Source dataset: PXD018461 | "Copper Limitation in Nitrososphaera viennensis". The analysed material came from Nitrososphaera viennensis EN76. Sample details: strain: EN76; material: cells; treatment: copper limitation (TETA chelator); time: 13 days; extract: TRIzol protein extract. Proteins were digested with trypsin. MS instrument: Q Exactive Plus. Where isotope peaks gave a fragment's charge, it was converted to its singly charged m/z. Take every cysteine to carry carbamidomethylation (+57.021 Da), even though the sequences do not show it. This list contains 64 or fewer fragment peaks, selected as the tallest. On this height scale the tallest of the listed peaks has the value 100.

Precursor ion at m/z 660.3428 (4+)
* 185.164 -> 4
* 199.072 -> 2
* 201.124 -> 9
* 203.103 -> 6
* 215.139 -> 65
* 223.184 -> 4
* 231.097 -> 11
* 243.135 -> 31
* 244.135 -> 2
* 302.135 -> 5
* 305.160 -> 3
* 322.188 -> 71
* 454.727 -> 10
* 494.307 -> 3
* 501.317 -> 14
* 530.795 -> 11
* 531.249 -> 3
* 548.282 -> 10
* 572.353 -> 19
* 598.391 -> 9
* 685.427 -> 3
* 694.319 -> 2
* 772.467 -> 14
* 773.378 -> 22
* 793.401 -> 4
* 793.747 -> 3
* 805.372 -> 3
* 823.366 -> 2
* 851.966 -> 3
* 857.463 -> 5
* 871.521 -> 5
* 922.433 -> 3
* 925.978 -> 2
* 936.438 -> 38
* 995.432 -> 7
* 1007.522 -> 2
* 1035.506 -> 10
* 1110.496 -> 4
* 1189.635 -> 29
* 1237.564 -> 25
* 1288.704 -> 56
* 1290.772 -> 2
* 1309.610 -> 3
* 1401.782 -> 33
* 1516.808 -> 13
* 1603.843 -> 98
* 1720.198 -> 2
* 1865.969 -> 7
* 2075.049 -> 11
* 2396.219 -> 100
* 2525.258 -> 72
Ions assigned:
ion	m/z
y2 +FR	322.188
y4 +PE	548.282
y9++	530.795
y10 +E	1189.635
y11 +V	1288.704
y12 +I	1401.782
y13 +D	1516.808
y14 +S	1603.843
y15++ +V	851.966
y16 +Y	1865.969
y21	2396.219
y22 +E	2525.258
b2 +IE	243.135
b7	773.378
b8 +Y	936.438
b9 +V	1035.506
b11 +SD	1237.564
y2-NH3	305.160
y4-NH3	531.249
y7-NH3	857.463
a2	215.139
int TE-CO	203.103
int TE	231.097
int VSD	302.135
Top candidate: IESGRTEYVSDIVESVGRIPEFR
Assignment confidence: 99%
Modifications: none | Molecular formula: C115H184N32O39 | Theoretical neutral mass: 2637.3398 Da | Matched intensity: 83% | From protein: NIF superfamily domain-containing protein (NVIE_013550, A0A060HJ93) | Protein positions: 147-169 | Organism: Nitrososphaera viennensis | Stretches of unproven order: S3-E7, S15-I19, P20-E21, F22-R23